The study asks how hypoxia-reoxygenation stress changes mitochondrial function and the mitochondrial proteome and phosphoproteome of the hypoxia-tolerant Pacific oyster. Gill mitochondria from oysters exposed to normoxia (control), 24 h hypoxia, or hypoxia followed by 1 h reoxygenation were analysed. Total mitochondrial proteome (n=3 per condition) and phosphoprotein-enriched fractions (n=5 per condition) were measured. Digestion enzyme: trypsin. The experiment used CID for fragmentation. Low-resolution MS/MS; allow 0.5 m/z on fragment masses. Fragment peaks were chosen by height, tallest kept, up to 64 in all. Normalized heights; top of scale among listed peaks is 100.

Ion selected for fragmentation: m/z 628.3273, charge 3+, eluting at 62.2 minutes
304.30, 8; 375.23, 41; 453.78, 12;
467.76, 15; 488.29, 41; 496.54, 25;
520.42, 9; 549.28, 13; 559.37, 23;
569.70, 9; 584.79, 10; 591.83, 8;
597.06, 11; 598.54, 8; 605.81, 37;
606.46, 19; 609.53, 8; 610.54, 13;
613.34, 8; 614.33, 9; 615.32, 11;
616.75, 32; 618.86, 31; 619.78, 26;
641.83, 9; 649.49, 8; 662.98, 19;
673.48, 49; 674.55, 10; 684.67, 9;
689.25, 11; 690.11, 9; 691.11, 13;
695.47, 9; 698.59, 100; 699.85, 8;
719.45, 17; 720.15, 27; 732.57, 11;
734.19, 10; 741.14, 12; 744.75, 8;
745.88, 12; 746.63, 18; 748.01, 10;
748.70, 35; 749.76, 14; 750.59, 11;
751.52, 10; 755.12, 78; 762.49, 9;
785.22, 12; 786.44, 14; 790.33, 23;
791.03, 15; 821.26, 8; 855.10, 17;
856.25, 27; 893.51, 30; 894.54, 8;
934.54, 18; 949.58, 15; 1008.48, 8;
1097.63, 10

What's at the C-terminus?
Residue: arginine (R).

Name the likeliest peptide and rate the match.
ATDVDRYIYLNALAER
ID confidence: 0.99

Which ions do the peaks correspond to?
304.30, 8 y2; 375.23, 41 y3; 453.78, 12 unknown;
467.76, 15 b8^2; 488.29, 41 y4; 496.54, 25 unknown;
520.42, 9 unknown; 549.28, 13 b9^2; 559.37, 23 y5;
569.70, 9 unknown; 584.79, 10 unknown; 591.83, 8 unknown;
597.06, 11 unknown; 598.54, 8 unknown; 605.81, 37 b10^2;
606.46, 19 unknown; 609.53, 8 unknown; 610.54, 13 unknown;
613.34, 8 y10^2; 614.33, 9 unknown; 615.32, 11 unknown;
616.75, 32 unknown; 618.86, 31 unknown; 619.78, 26 unknown;
641.83, 9 unknown; 649.49, 8 unknown; 662.98, 19 b11^2;
673.48, 49 y6; 674.55, 10 y6 13C; 684.67, 9 unknown;
689.25, 11 unknown; 690.11, 9 unknown; 691.11, 13 unknown;
695.47, 9 unknown; 698.59, 100 b12^2; 699.85, 8 unknown;
719.45, 17 unknown; 720.15, 27 unknown; 732.57, 11 unknown;
734.19, 10 unknown; 741.14, 12 unknown; 744.75, 8 unknown;
745.88, 12 unknown; 746.63, 18 unknown; 748.01, 10 unknown;
748.70, 35 y12^2; 749.76, 14 unknown; 750.59, 11 unknown;
751.52, 10 unknown; 755.12, 78 b13^2; 762.49, 9 unknown;
785.22, 12 unknown; 786.44, 14 y7; 790.33, 23 unknown;
791.03, 15 unknown; 821.26, 8 b7; 855.10, 17 b15^2;
856.25, 27 y14^2; 893.51, 30 unknown; 894.54, 8 unknown;
934.54, 18 b8; 949.58, 15 y8; 1008.48, 8 unknown;
1097.63, 10 b9

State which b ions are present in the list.
b7, b8, b9, b10, b11, b12, b13 and b15.

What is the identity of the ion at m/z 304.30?
m/z 304.30 is identified as y2, representing the last 2 residues (ER), charge 1+.

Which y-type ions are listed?
y2, y3, y4, y5, y6, y7, y8, y10, y12 and y14.